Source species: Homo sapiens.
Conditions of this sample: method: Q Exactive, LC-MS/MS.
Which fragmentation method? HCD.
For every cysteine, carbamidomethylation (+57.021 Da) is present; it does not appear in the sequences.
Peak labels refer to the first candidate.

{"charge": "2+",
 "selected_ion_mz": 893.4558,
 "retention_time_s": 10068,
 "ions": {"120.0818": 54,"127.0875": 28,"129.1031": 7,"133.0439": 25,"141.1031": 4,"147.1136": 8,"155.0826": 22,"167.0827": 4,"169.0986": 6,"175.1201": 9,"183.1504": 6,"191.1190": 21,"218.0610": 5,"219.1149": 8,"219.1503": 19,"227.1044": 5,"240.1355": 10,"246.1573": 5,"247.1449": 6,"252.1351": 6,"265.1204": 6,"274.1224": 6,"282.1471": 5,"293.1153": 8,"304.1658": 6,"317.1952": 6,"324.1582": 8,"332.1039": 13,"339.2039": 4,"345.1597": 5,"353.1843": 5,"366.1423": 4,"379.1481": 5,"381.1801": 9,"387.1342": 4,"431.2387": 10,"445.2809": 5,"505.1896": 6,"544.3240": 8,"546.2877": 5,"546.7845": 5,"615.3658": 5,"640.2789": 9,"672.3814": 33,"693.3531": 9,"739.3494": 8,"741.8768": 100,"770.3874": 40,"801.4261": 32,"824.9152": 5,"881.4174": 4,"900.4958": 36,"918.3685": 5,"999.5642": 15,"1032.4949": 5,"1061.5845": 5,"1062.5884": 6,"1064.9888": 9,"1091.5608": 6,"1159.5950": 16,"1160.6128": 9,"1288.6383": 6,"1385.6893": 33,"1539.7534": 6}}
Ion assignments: imm F at 120.0818, internal-GP-CO at 127.0875, imm C(cam) at 133.0439, internal-GP at 155.0826, y1 at 175.1201, a2 at 219.1503, internal-PE at 227.1044, y2 at 246.1573, b2 at 247.1449, internal-GPP at 252.1351, b3 at 304.1658, y3 at 317.1952, internal-PPE at 324.1582, internal-GPPE at 381.1801, internal-PEC at 387.1342, y4 at 431.2387, y5 at 544.3240, y6 at 615.3658, y7 at 672.3814, y13²⁺ at 693.3531, y14²⁺ at 741.8768, y15²⁺ at 770.3874, y8 at 801.4261, y9 at 900.4958, y10 at 999.5642, y11 at 1159.5950, y12 at 1288.6383, y13 at 1385.6893
Best candidate: FVGPPECVVEGALNAAR
Certainty: very strong
Other possibilities: none in contention
Modified residues: only the fixed ones
Precursor error: +5.1 ppm
Bond coverage: 15 of 16
Source protein: Formimidoyltransferase-cyclodeaminase (FTCD, O95954)
Precursor neutral mass: 1784.897 Da
Stretches of unproven order: F1-V2